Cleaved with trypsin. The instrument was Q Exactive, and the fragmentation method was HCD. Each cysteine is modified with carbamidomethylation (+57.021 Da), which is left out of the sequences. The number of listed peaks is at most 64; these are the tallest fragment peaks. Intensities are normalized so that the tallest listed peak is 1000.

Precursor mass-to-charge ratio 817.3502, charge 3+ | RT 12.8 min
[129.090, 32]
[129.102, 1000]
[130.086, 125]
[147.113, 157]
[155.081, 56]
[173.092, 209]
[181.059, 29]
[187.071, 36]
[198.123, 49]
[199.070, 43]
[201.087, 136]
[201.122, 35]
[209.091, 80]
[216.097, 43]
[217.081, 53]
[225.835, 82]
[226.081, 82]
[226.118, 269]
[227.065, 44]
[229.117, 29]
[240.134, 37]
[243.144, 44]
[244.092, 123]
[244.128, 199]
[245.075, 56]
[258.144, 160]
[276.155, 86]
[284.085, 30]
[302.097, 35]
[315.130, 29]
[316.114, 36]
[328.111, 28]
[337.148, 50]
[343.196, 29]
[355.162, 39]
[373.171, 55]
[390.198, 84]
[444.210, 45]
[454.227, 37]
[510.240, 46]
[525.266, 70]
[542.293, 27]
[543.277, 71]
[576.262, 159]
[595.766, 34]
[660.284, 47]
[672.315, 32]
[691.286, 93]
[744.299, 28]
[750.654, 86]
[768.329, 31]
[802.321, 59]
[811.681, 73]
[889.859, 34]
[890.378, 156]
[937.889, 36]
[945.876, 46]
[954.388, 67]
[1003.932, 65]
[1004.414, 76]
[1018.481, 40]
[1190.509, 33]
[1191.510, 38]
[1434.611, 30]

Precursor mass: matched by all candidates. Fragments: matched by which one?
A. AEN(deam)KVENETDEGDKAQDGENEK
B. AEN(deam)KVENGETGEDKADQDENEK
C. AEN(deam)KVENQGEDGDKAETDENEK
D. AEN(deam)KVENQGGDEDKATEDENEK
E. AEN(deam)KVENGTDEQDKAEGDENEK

A
For the b and y ions, the match counts are 21 for A, 12 for B, 11 for C, 11 for D and 13 for E.

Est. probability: 0.98
Fragment assignments:
129.102 → y1-18
173.092 → a2
244.128 → internal N(deam)K
258.144 → y2-18
576.262 → y5
147.113 → y1
890.378 → y8
201.087 → b2
130.086 → y1-17
244.092 → internal EN
691.286 → y6
276.155 → y2
750.654 → y20(3+)
390.198 → y3
226.081 → internal EN-18
811.681 → precursor-17(3+)
543.277 → b5
525.266 → b5-18
954.388 → y17(2+)
1003.932 → y18(2+)
802.321 → y7-17
245.075 → internal EN(deam)
373.171 → y3-17
217.081 → internal TD
337.148 → y6-18(2+)
660.284 → y12(2+)
945.876 → y17-17(2+)
444.210 → b4
227.065 → internal EN(deam)-18
216.097 → internal EN-28
199.070 → internal TD-18
1018.481 → y9
1191.510 → y11 13C
316.114 → b3
937.889 → b17(2+)
187.071 → internal EG
302.097 → internal DEG
201.122 → internal VE-28
595.766 → y11(2+)
889.859 → y16(2+)
1190.509 → y11
672.315 → b6
768.329 → y14(2+)
1434.611 → y13
343.196 → internal N(deam)KV
315.130 → internal AQD
229.117 → internal VE